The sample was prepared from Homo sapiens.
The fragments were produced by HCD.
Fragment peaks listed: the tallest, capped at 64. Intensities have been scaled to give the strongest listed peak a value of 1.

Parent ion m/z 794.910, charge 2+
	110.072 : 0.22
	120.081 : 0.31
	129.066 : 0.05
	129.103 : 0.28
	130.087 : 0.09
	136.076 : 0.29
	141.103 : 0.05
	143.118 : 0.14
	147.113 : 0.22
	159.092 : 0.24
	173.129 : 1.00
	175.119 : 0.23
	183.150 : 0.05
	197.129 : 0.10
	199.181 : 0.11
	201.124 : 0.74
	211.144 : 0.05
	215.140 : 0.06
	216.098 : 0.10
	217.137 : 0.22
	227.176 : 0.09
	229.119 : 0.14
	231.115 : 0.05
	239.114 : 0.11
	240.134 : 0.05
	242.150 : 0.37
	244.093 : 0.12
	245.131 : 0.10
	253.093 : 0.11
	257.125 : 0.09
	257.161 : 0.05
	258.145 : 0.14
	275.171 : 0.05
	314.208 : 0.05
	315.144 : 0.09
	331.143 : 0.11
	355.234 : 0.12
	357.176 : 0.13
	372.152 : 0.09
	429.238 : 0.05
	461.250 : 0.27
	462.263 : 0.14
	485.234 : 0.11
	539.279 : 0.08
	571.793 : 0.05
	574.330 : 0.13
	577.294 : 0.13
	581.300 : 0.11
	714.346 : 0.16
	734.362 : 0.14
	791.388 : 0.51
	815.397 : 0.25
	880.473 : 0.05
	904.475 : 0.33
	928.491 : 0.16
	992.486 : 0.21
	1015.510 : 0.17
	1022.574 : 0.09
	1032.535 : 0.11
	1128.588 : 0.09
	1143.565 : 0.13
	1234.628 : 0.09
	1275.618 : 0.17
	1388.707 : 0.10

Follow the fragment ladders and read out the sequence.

From precursor m/z 794.910 and charge 2+, the neutral mass comes to 1587.805 Da.

y series, C-terminal end first, starting from the mass of water plus a proton (19.018):
y1 147.113: +128.095 = K
y2 275.171: +128.058 = Q
y3 461.250: +186.079 = W
y4 574.330: +113.080 = L/I
y5 734.362: +160.032 = C(+57.02)
y6 791.388: +57.026 = G
y7 904.475: +113.087 = L/I
y8 1032.535: +128.060 = Q
y10 1275.618: +243.083 = a gap, perhaps D + Q, or E + N, or G + W
y11 1388.707: +113.089 = L/I
Interval from the last y ion to the full peptide (MH+): 200.11 = a gap, perhaps L/I + S, or T + V

b ladder (N-terminus first), start = proton (1.007):
b2 201.124: +200.117 = a gap, perhaps L/I + S, or T + V
b3 314.208: +113.084 = L/I
b4 429.238: +115.030 = D
b? 1128.588: +699.350 = a gap of unknown composition
From the final b ion to the whole peptide (MH+ minus water): 442.21 = a gap of unknown composition

Given the precursor mass, the b ion at 429.238 and the y ion at 1032.535 break bonds that are 128.05 apart: Q

From these steps alone: {200.117}LDQQLGC(+57.02)LWQK. L = Leu or Ile.

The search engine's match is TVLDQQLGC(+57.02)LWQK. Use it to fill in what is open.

200.117 Da is TV, whose residues add up to 200.116.
Total: 1587.808 Da calculated, 1587.805 Da from the precursor.

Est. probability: 0.99
Matched peaks: 129.103 y1-H2O; 130.087 y1-NH3; 147.113 y1; 159.092 Imm-W; 173.129 a2; 201.124 b2; 216.098 int. DQ-CO; 229.119 int. LD; 242.150 int. QL; 244.093 int. DQ; 257.125 int. QQ; 257.161 y2-H2O; 258.145 y2-NH3; 275.171 y2; 314.208 b3; 315.144 int. WQ; 331.143 int. LGC(+57.02); 357.176 int. LDQ; 372.152 int. DQQ; 429.238 b4; 461.250 y3; 485.234 int. LDQQ; 539.279 b5-H2O; 574.330 y4; 734.362 y5; 791.388 y6; 904.475 y7; 1015.510 y8-NH3; 1032.535 y8; 1128.588 b10; 1143.565 y9-NH3; 1275.618 y10; 1388.707 y11